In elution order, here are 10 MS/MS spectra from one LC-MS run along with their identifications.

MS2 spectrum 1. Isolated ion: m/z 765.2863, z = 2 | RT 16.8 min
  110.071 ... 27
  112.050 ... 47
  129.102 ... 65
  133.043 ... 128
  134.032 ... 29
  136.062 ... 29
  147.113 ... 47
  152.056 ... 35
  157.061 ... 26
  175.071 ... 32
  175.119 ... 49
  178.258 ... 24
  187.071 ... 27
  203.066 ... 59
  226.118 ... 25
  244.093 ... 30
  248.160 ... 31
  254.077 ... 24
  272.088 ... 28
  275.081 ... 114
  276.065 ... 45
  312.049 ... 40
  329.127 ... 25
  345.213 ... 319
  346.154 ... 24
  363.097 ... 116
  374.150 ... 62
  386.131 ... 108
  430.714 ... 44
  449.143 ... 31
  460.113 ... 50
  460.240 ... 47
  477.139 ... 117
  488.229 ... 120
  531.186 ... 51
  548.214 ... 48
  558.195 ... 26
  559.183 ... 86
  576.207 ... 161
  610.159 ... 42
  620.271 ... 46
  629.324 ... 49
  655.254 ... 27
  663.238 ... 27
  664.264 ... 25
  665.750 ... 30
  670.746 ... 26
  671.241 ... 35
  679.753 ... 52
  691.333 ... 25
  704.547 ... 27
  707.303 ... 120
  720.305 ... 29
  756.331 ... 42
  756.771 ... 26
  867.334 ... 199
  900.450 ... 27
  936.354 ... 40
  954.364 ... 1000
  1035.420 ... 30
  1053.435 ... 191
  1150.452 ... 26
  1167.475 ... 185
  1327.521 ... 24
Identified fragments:
- y1-18, 129.10
- imm C(cam), 133.04
- y1, 147.11
- a2, 175.07
- b2, 203.07
- y2, 248.16
- internal-C[Carbamidomethyl]N, 275.08
- internal-DC[Carbamidomethyl], 276.07
- y3, 345.21
- b3, 363.10
- internal-C[Carbamidomethyl]NV, 374.15
- a4, 449.14
- b4-17, 460.11
- y4, 460.24
- b4, 477.14
- a5, 548.21
- b5-18, 558.20
- b5-17, 559.18
- b5, 576.21
- y5, 620.27
- y11-18(2+), 655.25
- b6, 663.24
- y6, 707.30
- prec-17(2+), 756.77
- y7, 867.33
- y8-18, 936.35
- y8, 954.36
- y9-18, 1035.42
- y9, 1053.44
- y10-17, 1150.45
- y10, 1167.48
Sequence: SDC[Carbamidomethyl]NVSC[Carbamidomethyl]SC[Carbamidomethyl]DPTK
How sure: 99%

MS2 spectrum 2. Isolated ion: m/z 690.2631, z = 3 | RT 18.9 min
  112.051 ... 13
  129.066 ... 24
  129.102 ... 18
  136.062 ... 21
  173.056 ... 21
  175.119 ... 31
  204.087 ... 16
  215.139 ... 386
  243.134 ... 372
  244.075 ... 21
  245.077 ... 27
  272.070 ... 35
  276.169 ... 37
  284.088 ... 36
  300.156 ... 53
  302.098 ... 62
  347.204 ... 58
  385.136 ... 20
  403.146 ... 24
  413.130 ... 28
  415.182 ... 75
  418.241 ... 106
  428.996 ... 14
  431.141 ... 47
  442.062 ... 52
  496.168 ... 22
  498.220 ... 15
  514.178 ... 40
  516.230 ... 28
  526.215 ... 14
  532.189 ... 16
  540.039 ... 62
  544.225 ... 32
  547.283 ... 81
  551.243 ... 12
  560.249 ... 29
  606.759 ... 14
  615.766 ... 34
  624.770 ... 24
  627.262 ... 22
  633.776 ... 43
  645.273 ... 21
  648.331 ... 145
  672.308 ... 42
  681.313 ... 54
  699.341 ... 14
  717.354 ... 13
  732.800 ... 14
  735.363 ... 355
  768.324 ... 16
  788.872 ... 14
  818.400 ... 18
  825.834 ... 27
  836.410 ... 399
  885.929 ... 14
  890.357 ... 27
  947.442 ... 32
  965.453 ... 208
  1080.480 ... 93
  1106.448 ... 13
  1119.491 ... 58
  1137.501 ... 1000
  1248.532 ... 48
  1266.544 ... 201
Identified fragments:
- y1-18, 129.10
- b2-18, 272.07
- y12(2+), 732.80
- y13(2+), 768.32
- y14(2+), 825.83
- y15(2+), 890.36
- y9, 1106.45
Sequence: EC[Carbamidomethyl]EDADDKEEDNDIDEK
How sure: 90%

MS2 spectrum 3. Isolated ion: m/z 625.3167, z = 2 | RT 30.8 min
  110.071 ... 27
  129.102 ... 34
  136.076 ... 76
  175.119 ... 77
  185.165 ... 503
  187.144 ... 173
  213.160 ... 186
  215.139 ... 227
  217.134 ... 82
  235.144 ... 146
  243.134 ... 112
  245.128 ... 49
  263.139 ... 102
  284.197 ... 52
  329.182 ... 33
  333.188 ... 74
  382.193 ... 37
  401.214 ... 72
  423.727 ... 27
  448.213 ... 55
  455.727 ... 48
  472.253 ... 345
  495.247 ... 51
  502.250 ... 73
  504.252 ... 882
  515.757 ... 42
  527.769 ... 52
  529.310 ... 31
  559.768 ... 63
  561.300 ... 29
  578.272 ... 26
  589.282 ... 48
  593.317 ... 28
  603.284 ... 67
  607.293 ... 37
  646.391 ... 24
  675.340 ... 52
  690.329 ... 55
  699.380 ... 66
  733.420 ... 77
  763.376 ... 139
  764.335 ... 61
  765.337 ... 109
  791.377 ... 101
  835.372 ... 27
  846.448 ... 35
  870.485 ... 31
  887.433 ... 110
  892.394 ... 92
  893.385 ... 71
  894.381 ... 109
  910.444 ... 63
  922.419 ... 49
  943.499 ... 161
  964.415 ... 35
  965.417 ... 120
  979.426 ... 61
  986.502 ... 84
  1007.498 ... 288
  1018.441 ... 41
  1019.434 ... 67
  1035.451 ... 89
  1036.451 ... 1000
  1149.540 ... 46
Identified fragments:
- y1, 175.12
- a2, 215.14
- b2, 243.13
- y6(2+), 382.19
- y3, 401.21
- y7-64(2+), 423.73
- y7(2+), 455.73
- y8-64(2+), 472.25
- y8-18(2+), 495.25
- y8(2+), 504.25
- y4, 529.31
- y9-18(2+), 559.77
- prec-64(2+), 593.32
- internal-PFSM[Oxidation]K, 607.29
- y6-64, 699.38
- y6, 763.38
- y7-64, 846.45
- y7, 910.44
- y8-64, 943.50
- y8, 1007.50
Sequence: LEPFSM[Oxidation]KPER
How sure: 99%
Likely co-fragmented peptide: VIGSGC[Carbamidomethyl]NLDSAR (2+, m/z 624.80): b2 213.16, y3 333.19, y4 448.21, y5 561.30, y6 675.34, y7 835.37, y8 892.39, y9 979.43, y10 1036.45

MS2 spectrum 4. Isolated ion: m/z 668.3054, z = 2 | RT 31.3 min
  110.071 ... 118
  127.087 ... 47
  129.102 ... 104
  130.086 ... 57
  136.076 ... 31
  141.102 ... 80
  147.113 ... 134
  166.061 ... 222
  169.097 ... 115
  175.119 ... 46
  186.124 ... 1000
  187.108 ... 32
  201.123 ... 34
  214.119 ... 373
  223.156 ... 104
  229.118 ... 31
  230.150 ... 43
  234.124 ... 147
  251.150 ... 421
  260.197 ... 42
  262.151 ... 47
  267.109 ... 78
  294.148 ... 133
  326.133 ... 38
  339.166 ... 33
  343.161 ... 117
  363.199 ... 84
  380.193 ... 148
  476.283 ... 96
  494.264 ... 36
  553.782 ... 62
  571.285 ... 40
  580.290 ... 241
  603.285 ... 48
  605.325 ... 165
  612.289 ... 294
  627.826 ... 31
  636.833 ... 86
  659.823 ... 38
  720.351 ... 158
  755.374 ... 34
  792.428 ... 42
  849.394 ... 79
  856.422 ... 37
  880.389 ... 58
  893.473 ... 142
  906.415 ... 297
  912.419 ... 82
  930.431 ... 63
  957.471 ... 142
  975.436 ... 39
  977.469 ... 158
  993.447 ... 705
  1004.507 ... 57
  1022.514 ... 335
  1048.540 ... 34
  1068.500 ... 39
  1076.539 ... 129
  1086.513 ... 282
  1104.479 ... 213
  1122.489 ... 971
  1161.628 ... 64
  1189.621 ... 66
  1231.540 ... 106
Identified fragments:
- y1, 175.12
- a2, 186.12
- internal-VE-28, 201.12
- b2, 214.12
- internal-VE, 229.12
- y2, 262.15
- b3-17, 326.13
- b3, 343.16
- y3, 363.20
- y4, 476.28
- y5, 605.33
- y6, 720.35
- y7, 849.39
- y8, 906.42
- y9-18, 975.44
- y9, 993.45
- y10-18, 1104.48
- y10, 1122.49
Sequence: NVESGEDELTSR
How sure: 99%

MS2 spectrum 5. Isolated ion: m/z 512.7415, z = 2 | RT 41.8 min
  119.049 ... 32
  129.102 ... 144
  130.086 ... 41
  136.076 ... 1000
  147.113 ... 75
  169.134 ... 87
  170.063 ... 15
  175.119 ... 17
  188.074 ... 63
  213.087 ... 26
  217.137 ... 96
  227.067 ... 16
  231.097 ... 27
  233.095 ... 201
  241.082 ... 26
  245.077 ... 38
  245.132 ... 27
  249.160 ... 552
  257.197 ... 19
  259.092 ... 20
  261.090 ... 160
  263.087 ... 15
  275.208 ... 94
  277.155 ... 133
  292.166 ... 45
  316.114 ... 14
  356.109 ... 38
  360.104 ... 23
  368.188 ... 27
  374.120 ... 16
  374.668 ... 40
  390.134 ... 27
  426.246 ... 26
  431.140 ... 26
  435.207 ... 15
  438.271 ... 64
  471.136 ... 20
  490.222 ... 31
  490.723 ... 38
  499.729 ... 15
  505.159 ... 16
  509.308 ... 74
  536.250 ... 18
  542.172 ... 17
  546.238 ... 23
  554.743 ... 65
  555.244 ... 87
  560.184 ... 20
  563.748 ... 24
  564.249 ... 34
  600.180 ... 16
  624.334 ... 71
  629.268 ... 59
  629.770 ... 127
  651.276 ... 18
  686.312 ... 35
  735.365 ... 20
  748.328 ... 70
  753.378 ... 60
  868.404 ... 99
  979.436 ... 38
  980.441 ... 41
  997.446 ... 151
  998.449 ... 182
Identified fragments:
- imm Y, 136.08
- y1, 175.12
- a2, 249.16
- b2, 277.16
- y6(2+), 374.67
- y4, 536.25
- y5, 651.28
- y6, 748.33
Sequence: YIPDMETR
How sure: 95%
Likely co-fragmented peptide: YLMEEDEDAYKK (3+, m/z 511.90): y1 147.11, y2 275.21, y3 438.27, y4 509.31, y5 624.33, y6 753.38, y7 868.40, y8 997.45

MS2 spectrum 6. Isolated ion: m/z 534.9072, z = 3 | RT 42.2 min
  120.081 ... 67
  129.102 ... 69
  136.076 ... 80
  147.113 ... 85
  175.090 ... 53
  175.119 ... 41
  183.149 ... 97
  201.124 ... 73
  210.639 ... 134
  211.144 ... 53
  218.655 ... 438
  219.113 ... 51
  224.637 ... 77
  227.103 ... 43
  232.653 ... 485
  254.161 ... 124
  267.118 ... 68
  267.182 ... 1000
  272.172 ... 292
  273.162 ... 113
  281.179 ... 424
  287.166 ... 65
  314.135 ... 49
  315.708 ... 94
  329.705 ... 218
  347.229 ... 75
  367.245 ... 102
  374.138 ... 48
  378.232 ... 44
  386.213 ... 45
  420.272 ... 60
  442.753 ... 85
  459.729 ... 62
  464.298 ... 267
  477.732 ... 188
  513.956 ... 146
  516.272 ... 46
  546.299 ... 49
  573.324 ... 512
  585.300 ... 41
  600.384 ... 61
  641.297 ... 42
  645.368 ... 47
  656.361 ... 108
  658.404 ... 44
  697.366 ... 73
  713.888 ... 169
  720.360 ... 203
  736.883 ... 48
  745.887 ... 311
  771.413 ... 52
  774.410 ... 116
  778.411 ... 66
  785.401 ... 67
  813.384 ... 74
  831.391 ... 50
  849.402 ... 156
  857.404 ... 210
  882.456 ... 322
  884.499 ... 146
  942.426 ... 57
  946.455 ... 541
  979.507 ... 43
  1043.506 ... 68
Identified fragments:
- a2, 175.09
- y1, 175.12
- y5, 641.30
- y7, 813.38
- y8, 942.43
Sequence: MAEESLETAAEHER
How sure: 90%
Likely co-fragmented peptide: LPRPPPPEM[Oxidation]PESLK (3+, m/z 535.29): y1 147.11, b2 211.14, y3 347.23, b3 367.25, b4 464.30, y5 573.32, b6 658.40, y6 720.36, y7 849.40, b8 884.50, y8 946.46, y9 1043.51

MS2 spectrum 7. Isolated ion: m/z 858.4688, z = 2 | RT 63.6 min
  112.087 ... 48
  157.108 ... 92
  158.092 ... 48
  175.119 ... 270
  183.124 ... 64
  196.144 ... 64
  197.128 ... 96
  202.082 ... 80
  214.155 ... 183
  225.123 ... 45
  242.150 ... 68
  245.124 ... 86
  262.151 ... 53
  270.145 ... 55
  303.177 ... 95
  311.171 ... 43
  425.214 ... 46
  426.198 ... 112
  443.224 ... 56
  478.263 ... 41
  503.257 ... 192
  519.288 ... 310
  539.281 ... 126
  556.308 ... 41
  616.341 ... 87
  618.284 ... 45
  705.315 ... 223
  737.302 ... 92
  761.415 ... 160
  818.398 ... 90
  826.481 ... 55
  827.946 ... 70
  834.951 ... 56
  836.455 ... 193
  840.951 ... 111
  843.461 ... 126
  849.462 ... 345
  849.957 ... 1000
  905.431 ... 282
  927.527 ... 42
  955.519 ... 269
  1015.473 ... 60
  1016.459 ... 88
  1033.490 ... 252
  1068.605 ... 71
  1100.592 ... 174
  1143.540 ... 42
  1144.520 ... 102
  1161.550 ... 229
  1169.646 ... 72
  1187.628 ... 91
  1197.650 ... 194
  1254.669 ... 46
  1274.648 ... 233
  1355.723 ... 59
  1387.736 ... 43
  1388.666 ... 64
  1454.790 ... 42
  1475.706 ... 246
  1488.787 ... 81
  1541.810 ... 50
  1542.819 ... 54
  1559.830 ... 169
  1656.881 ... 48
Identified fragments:
- imm R-17, 112.09
- y1-18, 157.11
- y1-17, 158.09
- y1, 175.12
- y2-17, 245.12
- y2, 262.15
- b9(2+), 478.26
- y5, 519.29
- b6, 616.34
- y7, 761.42
- b8, 826.48
- prec-18(2+), 849.46
- prec-17(2+), 849.96
- a9, 927.53
- b9, 955.52
- b10, 1068.61
- y10, 1100.59
- a11, 1169.65
- y11, 1187.63
- b11, 1197.65
- b12, 1254.67
- y12, 1274.65
- b13, 1355.72
- y13, 1387.74
- b14, 1454.79
- y14, 1488.79
- b15, 1541.81
- b15+i, 1542.82
- y15, 1559.83
Sequence: RATISSPLELEGTVSR
How sure: 99%
Likely co-fragmented peptide: QISNLQQSISDAEQR (2+, m/z 858.93): b2 242.15, y2 303.18, b4 443.22, y4 503.26, b5 556.31, y5 618.28, y6 705.32, y7 818.40, y8 905.43, y9 1033.49, y10 1161.55, y13 1475.71

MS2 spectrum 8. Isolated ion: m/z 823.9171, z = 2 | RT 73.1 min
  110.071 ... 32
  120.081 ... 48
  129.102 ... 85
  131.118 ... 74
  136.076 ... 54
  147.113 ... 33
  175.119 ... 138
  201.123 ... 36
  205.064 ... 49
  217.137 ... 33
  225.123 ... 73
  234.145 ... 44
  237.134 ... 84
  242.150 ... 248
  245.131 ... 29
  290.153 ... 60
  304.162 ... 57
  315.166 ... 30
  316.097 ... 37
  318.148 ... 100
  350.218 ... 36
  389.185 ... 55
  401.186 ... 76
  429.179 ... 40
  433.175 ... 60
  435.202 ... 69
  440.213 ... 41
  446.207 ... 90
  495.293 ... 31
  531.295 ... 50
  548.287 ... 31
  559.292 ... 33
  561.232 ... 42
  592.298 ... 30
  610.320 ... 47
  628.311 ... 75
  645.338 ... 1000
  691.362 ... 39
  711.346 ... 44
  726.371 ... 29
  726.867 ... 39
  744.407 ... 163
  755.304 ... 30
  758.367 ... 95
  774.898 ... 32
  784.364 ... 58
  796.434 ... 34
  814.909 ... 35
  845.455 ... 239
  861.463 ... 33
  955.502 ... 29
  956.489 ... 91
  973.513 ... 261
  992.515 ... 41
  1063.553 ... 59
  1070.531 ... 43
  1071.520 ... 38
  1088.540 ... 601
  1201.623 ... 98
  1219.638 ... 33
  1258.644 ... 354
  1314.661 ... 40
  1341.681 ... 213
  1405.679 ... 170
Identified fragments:
- y1, 175.12
- internal-TV, 201.12
- internal-M[Oxidation]G, 205.06
- internal-LM-28, 217.14
- b2-17, 225.12
- b2, 242.15
- internal-LM, 245.13
- y2, 304.16
- internal-M[Oxidation]GI, 318.15
- b3, 389.19
- b4-17, 429.18
- internal-M[Oxidation]GID, 433.18
- y3, 435.20
- b4, 446.21
- b5-64, 495.29
- a5, 531.30
- y4, 548.29
- b5, 559.29
- b6-64, 610.32
- y5-17, 628.31
- y5, 645.34
- y6, 744.41
- y13-18(2+), 758.37
- b7-18, 784.36
- prec-18(2+), 814.91
- y7, 845.46
- y8-18, 955.50
- y8-17, 956.49
- y8, 973.51
- y9-18, 1070.53
- y9-17, 1071.52
- y9, 1088.54
- y10, 1201.62
- y11, 1258.64
- y12-64, 1341.68
- y12, 1405.68
Sequence: IQM[Oxidation]GIDQTVPLMER
How sure: 99%
Likely co-fragmented peptide: KADIGVAMGIVGSDVSK (2+, m/z 823.94): y1 147.11, y2 234.15, b3 315.17, y6 592.30, y7 691.36, y9 861.46, y13 1219.64

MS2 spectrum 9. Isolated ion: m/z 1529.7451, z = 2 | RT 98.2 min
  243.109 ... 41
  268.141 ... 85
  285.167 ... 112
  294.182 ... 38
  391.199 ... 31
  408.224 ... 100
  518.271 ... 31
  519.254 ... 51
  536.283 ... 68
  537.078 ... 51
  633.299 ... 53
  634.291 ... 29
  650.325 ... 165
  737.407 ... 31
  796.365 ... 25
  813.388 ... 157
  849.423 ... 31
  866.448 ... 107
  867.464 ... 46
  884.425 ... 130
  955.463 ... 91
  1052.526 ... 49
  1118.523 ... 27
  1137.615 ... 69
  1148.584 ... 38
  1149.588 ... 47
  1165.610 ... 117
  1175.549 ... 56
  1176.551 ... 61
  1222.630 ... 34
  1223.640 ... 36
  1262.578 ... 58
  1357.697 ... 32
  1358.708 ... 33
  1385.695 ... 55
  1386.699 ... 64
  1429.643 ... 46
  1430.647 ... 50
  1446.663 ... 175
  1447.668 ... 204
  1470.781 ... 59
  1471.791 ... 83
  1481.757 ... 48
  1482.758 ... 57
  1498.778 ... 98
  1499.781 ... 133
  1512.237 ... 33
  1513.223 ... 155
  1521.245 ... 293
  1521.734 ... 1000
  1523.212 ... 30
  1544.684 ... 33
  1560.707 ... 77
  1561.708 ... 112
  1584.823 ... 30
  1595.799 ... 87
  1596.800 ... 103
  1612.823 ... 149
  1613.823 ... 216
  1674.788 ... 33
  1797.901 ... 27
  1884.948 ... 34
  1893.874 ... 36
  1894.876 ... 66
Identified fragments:
- internal-GQG, 243.11
- b2-17, 268.14
- b2, 285.17
- y2, 294.18
- b7, 737.41
- b8-17, 849.42
- b8, 866.45
- b9, 1052.53
- a10, 1137.62
- b10-17, 1148.58
- b10-17+i, 1149.59
- b10, 1165.61
- b11, 1222.63
- b11+i, 1223.64
- prec-17(2+), 1521.25
- prec-17(2+)+i, 1521.73
- y17, 1893.87
- y17+i, 1894.88
Sequence: QRPGQGLEWIGRIAPGSGSTYYNEM[Oxidation]FK
How sure: 90%

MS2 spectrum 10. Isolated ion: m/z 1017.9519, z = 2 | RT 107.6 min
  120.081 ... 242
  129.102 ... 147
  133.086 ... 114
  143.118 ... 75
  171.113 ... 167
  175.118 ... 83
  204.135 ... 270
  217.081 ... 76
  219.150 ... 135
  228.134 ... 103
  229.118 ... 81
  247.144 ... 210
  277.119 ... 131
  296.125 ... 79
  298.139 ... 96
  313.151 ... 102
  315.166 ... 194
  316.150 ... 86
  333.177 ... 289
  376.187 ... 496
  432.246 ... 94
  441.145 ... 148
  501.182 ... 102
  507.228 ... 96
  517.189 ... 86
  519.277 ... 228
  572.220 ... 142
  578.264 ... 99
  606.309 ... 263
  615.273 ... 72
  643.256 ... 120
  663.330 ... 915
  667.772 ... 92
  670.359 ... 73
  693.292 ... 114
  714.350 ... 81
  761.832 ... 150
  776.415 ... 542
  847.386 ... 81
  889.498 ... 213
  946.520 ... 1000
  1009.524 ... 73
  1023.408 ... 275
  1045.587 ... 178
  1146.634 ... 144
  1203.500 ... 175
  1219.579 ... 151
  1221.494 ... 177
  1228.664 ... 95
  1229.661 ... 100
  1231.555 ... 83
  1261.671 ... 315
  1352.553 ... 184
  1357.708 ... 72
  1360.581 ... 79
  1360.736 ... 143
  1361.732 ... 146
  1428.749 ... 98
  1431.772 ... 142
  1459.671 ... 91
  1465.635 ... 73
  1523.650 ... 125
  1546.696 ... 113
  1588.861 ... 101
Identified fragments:
- imm F, 120.08
- y1, 175.12
- y9, 1231.56
- y11, 1459.67
- y12, 1546.70
Sequence: EMDLSVETLFC[Carbamidomethyl]FMQER
How sure: 90%

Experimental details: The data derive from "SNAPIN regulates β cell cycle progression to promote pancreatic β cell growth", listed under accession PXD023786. Taxonomy: Mus musculus. The study asks how SNAPIN promotes pancreatic beta cell growth. Flag-tagged SNAPIN or an empty vector was expressed in mouse Min6 beta cells and immunoprecipitated with Flag beads in triplicate, and the bound proteins were identified by LC-MS/MS to find SNAPIN-interacting proteins. Sample conditions: strain: Min6; material: pancreatic beta cell line cells; treatment: anti-Flag pull-down; extract: Flag immunoprecipitation eluate. Enzyme: trypsin. The fragmentation method was HCD, and the measurements were made on Orbitrap Fusion Lumos.